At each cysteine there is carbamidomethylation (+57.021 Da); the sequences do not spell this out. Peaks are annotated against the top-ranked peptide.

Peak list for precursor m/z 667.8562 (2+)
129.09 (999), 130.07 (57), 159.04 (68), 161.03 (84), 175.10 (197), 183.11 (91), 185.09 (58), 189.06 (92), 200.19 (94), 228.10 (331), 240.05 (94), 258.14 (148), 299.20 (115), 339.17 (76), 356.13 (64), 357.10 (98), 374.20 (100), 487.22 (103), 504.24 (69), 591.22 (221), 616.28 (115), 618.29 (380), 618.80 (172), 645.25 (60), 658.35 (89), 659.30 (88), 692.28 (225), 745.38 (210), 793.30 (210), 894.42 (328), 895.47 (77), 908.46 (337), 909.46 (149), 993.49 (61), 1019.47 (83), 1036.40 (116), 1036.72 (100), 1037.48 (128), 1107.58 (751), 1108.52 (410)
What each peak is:
- 175.10: y1
- 374.20: y3
- 487.22: y4
- 616.28: y5
- 745.38: y6
- 908.46: y7
- 1036.40: y8
- 1107.58: y9
- 618.29: y10^2+
- 228.10: b2
- 299.20: b3
- 356.13: y3-H2O
- 357.10: y3-NH3
- 1019.47: y8-NH3
- 200.19: a2
- 909.46: y7 13C
- 1108.52: y9 13C
Suggested sequence: VKAQYEEIAQR
Confidence: 0.99
Also possible: none close
Modifications: none
Chemical formula: C58H95N17O19
Theoretical neutral mass: 1333.6990 Da
Precursor error: -0.9 ppm
Explained intensity: 50%
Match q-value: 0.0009

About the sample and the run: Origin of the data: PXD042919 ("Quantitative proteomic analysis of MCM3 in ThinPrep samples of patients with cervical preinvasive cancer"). The analysed material came from Homo sapiens. Pilot clinical proteomics study testing whether proteins measured in residual ThinPrep cervical cytology samples (notably MCM3 and EVPL) can discriminate women with no lesion (NILM), ASC-US and low-grade lesion or worse (≥LSIL). These runs are the label-free DDA shotgun analyses of individual patient ThinPrep samples, measured in monthly batches on two Orbitrap instruments; targeted PRM was used for quantification. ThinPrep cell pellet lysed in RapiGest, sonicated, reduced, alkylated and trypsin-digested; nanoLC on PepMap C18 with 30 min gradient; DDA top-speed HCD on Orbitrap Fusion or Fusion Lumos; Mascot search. Conditions of this sample: material: cervical cytology cells (ThinPrep liquid-based sample); method: Orbitrap Fusion Lumos, DDA. Proteins were digested with trypsin. Fragment m/z values are accurate only to about 0.5.